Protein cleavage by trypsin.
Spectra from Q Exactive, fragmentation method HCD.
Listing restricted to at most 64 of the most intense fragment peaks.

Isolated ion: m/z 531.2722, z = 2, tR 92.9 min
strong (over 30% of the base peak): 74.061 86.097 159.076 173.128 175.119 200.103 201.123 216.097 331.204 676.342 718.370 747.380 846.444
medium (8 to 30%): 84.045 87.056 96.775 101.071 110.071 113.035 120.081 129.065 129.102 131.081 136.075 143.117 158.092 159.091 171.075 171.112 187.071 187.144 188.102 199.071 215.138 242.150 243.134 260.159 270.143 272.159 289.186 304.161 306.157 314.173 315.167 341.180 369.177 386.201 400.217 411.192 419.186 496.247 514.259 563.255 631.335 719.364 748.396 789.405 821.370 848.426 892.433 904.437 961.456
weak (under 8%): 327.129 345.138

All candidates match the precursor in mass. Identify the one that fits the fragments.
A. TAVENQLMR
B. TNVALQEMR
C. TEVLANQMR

Answer: B, TNVALQEMR. Matched ions (b and y): 3 for A, 9 for B and 2 for C.

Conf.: confident, 99%
Ion assignments:
- 216.097: b2
- 86.097: immonium L/I
- 747.380: y6
- 175.119: y1
- 74.061: a1
- 846.444: y7
- 676.342: y5
- 563.255: y4
- 315.167: b3
- 101.071: immonium Q
- 84.045: immonium E-18
- 306.157: y2
- 87.056: immonium N
- 158.092: y1-17
- 188.102: a2
- 386.201: b4
- 369.177: b4-17
- 199.071: b2-17